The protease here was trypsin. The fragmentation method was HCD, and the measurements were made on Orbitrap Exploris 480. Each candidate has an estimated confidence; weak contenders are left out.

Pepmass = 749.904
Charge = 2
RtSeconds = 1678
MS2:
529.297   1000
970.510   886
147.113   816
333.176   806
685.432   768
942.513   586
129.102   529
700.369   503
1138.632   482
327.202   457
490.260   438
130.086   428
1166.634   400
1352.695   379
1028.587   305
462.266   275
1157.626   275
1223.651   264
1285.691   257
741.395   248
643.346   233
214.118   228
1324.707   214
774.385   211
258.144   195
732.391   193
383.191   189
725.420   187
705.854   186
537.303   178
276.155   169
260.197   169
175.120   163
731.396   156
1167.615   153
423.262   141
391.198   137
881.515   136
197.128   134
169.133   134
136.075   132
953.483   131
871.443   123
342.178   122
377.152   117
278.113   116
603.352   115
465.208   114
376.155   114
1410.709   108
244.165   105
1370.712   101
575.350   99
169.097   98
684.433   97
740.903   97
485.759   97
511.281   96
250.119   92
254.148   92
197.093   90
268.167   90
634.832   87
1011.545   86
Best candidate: unidentified
Neutral mass: 1497.793 Da